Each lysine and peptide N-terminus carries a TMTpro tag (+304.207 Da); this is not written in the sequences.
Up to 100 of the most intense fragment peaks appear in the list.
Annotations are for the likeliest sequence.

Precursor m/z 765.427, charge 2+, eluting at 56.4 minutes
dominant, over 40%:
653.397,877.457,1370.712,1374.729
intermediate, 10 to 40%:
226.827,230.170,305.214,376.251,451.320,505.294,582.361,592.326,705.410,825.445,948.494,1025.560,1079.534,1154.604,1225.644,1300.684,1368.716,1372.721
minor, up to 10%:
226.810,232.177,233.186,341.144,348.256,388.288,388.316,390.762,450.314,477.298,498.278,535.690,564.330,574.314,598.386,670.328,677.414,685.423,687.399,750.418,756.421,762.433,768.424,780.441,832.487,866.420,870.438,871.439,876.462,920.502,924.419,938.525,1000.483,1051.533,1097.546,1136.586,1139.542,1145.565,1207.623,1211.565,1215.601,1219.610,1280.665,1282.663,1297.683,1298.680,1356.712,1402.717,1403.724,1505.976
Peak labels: 305.214 -> tag ion, 348.256 -> a(1), 376.251 -> b(1), 451.320 -> y(1), 477.298 -> a(2), 505.294 -> b(2), 564.330 -> a(3), 574.314 -> b(3)-H2O, 582.361 -> y(2), 592.326 -> b(3), 653.397 -> y(3), 677.414 -> a(4), 687.399 -> b(4)-H2O, 705.410 -> b(4), 750.418 -> y(4)-H2O, 756.421 -> parent-H2O(2+), 762.433 -> b(5), 768.424 -> y(4), 825.445 -> y(5), 877.457 -> b(6), 920.502 -> a(7), 938.525 -> y(6), 948.494 -> b(7), 1025.560 -> y(7), 1051.533 -> a(8), 1079.534 -> b(8), 1136.586 -> y(8)-H2O, 1154.604 -> y(8)
Hits:
1. AESIGDAMK (99%)
PTMs: only the fixed ones
Elemental formula: C53[13C]14H114N12[15N]4O21S
Intensity explained: 57%
Measured neutral mass: 1528.839 Da

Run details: The protein sample was treated with trypsin for digestion. The mass spectrometer used for acquisition was Orbitrap Fusion Lumos.